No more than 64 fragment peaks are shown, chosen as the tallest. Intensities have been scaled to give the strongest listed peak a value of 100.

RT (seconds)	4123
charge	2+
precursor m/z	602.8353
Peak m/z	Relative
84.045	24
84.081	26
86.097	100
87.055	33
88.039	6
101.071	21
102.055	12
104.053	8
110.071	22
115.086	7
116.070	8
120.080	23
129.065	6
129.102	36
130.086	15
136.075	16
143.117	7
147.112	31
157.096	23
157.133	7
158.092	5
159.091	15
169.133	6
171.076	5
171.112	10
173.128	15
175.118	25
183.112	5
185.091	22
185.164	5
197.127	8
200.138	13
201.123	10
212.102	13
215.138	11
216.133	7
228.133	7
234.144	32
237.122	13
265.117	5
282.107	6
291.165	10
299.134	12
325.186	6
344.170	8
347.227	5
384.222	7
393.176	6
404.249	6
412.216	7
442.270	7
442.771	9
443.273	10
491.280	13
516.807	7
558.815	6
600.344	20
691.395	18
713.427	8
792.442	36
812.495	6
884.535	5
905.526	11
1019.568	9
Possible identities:
1) SPNLTSISLGSK isolated at M+1: fairly confident
PTMs: none
Molecular formula: C51H90N14O19
Backbone bonds with an ion: 10 of 11
Residues the ladder does not order: S6-I7
Annotation:
84.081: K-NH3 immonium
86.097: L/I immonium
87.055: N immonium
129.102: y1-H2O
130.086: y1-NH3
143.117: int LG-CO
147.112: y1
157.096: a2
171.112: int LG
173.128: int SI-CO
183.112: int SI-H2O
185.091: b2
197.127: int LT-H2O
200.138: int NL-CO
201.123: int SI
212.102: int PN
215.138: int LT
216.133: y2-H2O
228.133: int NL
234.144: y2
282.107: b3-NH3
291.165: y3
299.134: b3
325.186: int PNL
384.222: a4
404.249: y4
412.216: b4
491.280: y5
558.815: y11²⁺
691.395: y7
792.442: y8
905.526: y9
1019.568: y10
Probably mixed in: TYQVIPINTR [z=2] - y1 175.118, b2 265.117, b3 393.176, y5 600.344, y6 713.427, y7 812.495

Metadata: Sample source (organism): Sparus aurata. Peptides were generated by digestion with trypsin. Instrument used: Q Exactive.